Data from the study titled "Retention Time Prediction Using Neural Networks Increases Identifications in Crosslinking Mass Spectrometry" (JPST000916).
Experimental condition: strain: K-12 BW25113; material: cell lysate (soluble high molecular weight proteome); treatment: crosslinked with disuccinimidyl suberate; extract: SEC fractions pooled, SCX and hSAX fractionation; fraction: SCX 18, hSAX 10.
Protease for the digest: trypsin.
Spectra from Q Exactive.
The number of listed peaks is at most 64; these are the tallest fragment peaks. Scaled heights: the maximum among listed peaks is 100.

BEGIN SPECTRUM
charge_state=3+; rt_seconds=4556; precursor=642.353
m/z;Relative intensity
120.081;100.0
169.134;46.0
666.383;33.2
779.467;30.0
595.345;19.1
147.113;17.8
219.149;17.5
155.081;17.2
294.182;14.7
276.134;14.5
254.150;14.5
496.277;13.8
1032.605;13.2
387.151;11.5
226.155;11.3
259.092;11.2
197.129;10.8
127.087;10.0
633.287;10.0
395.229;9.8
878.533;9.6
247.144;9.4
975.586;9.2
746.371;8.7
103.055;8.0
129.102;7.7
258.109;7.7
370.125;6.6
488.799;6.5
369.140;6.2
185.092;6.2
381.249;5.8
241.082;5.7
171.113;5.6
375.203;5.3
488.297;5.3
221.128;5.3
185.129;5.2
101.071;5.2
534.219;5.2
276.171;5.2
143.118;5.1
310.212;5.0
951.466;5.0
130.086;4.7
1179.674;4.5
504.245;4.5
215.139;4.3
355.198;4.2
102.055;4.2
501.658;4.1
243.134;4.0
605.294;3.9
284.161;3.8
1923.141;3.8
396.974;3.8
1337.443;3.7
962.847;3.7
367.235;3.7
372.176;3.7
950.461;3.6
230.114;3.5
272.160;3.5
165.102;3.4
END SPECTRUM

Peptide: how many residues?
It contains 17 residues.

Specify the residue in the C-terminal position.
It is lysine (K).

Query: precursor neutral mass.
It is 1924.037 Da, since (m/z − 1.00728) × 3 gives that value.

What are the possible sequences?
#1 VFQEEIFGPVLAVTTFK (99%)

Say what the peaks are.
* 120.081 = immonium F
* 169.134 = internal-PV-CO
* 666.383 = y6
* 779.467 = y7
* 595.345 = y5
* 147.113 = y1
* 219.149 = a2
* 155.081 = internal-GP
* 294.182 = y2
* 276.134 = internal-FQ
* 254.150 = internal-GPV
* 496.277 = y4
* 1032.605 = y10
* 387.151 = internal-QEE
* 259.092 = internal-EE
* 197.129 = internal-PV
* 127.087 = internal-GP-CO
* 633.287 = b5
* 395.229 = y3
* 878.533 = y8
* 247.144 = b2
* 975.586 = y9
* 746.371 = b6
* 129.102 = y1-H2O
* 258.109 = internal-QE
* 488.799 = y9(2+) iso1
* 369.140 = internal-QEE-H2O
* 381.249 = internal-PVLA
* 241.082 = internal-EE-H2O
* 171.113 = internal-AV
* 375.203 = b3
* 488.297 = y9(2+)
* 185.129 = internal-LA
* 101.071 = immonium Q
* 534.219 = internal-FQEE
* 276.171 = y2-H2O
* 143.118 = internal-AV-CO
* 310.212 = internal-PVL
* 130.086 = y1-NH3
* 1179.674 = y11
* 504.245 = b4
* 215.139 = internal-EI-CO
* 102.055 = immonium E
* 243.134 = internal-EI
* 605.294 = a5
* 367.235 = internal-GPVL
* 372.176 = internal-EEI
* 950.461 = b8
* 230.114 = internal-QE-CO
* 272.160 = internal-AVT

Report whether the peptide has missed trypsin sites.
Count: 0.